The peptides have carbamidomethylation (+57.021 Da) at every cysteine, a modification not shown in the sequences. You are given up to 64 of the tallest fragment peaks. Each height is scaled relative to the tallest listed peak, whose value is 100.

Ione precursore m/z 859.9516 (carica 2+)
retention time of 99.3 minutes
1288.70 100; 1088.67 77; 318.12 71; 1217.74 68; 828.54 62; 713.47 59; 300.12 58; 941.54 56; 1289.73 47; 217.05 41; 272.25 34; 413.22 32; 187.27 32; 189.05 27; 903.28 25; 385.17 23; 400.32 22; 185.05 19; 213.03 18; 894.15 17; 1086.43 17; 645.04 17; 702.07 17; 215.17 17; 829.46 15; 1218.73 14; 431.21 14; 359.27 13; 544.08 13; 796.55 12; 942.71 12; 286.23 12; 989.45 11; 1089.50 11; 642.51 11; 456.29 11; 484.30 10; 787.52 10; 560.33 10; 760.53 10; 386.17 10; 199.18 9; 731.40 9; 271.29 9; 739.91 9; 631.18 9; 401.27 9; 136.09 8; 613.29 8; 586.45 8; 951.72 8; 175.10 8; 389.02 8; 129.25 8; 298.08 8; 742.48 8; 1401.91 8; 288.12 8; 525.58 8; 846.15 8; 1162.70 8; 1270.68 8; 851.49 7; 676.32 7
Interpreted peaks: 175.10 = y1, 189.05 = a2, 199.18 = b2-H2O, 217.05 = b2, 272.25 = y2, 300.12 = b3-H2O, 318.12 = b3, 400.32 = y3, 413.22 = b4-H2O, 431.21 = b4, 484.30 = b5-H2O, 613.29 = b6-H2O, 642.51 = y5, 645.04 = y11++, 713.47 = y6, 828.54 = y7, 829.46 = y7 M+1, 941.54 = y8, 942.71 = y8 M+1, 1088.67 = y9, 1089.50 = y9 M+1, 1162.70 = a11, 1217.74 = y10, 1218.73 = y10 M+1, 1270.68 = y11-H2O, 1288.70 = y11, 1289.73 = y11 M+1, 1401.91 = y12
Best candidate: SETIAEFIDALEKPR, probability 0.99
PTMs: none
Elemental formula: C76H123N19O26
Theoretical neutral mass: 1717.8887 Da
Error: -0.0 ppm
Bonds covered: 12 of 14
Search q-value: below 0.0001
Organism: Mycolicibacterium smegmatis
Observed mass: 1717.889 Da
Order not fixed by the main ion series: S1-E2, L11-E12

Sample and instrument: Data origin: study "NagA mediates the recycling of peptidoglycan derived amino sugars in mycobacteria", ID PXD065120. The sample was obtained from Mycolicibacterium smegmatis. The sample: material: whole cells; medium: Middlebrook 7H9; time: mid-exponential phase (OD600 0.8); genotype: wild type. Proteolysis was carried out with trypsin. MS instrument: Orbitrap Fusion. The fragment scans are low resolution (about ±0.5 m/z).